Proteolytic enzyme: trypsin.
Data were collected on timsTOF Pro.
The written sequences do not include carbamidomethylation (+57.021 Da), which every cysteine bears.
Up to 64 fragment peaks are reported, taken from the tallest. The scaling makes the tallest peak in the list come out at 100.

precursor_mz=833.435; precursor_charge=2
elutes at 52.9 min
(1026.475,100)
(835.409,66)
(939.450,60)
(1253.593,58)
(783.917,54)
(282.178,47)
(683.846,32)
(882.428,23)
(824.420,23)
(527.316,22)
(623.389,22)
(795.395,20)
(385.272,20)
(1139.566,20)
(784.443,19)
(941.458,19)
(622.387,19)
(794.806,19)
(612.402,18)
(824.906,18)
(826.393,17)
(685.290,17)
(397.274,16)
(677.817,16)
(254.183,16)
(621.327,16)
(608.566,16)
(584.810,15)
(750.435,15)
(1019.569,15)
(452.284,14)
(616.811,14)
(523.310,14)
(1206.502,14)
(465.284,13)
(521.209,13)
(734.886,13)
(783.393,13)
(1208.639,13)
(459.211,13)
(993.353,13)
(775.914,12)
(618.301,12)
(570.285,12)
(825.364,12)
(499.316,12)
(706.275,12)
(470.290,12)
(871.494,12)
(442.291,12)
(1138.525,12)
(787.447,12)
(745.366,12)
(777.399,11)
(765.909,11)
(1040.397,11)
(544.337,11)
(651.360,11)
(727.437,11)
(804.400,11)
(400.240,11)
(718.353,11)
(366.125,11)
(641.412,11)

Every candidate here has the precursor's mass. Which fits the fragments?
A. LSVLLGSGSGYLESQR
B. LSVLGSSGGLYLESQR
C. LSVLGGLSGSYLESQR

Best fit: C

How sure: very high, 99%
Marked peaks: 795.40 [y6], 882.43 [y7], 939.45 [y8], 1026.48 [y9], 1139.57 [y10], 570.29 [y10^2], 1253.59 [y12], 683.85 [y13^2], 470.29 [b5], 527.32 [b6], 727.44 [b8], 784.44 [b9], 871.49 [b10], 777.40 [y6-H2O], 618.30 [y12-H2O^2], 282.18 [b3-H2O], 452.28 [b5-H2O], 622.39 [b7-H2O], 824.42 [precursor-H2O^2]